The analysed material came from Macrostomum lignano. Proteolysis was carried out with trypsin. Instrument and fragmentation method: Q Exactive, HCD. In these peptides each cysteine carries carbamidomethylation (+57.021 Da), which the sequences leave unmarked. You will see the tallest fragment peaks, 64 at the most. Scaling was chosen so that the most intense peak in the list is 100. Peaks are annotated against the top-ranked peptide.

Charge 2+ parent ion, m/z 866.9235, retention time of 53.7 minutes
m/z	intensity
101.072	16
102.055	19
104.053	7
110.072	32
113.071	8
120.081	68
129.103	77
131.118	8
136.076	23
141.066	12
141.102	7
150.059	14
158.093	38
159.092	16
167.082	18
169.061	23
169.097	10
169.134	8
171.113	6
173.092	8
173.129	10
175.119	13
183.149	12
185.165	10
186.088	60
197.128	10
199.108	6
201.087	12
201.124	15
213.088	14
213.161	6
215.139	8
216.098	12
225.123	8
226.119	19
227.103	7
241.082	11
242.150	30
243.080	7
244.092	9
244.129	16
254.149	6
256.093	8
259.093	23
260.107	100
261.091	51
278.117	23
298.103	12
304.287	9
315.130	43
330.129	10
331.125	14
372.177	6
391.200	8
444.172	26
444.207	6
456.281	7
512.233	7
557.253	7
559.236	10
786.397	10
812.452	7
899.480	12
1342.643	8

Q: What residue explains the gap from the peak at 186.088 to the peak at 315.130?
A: Between the peaks lies a gap of 129.042, matching glutamate (E), for which the residue mass is 129.043.

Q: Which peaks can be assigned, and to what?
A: 150.059 [y(1)], 278.117 [y(2)], 391.200 [y(3)], 186.088 [b(2)], 315.130 [b(3)], 444.172 [b(4)], 557.253 [b(5)], 1342.643 [b(12)], 260.107 [y(2)-H2O], 261.091 [y(2)-NH3], 169.061 [b(2)-NH3], 298.103 [b(3)-NH3], 158.093 [a(2)], 330.129 [int. AEE], 331.125 [int. SQD], 372.177 [int. EEL], 444.207 [int. LSQD], 456.281 [int. LDKV], 101.072 [imm. Q], 102.055 [imm. E], 104.053 [imm. M]

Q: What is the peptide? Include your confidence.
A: NAEELSQDLDKVIQM (99%)

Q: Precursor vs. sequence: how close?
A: A theoretical m/z of 866.9247 puts the error at -1.4 ppm.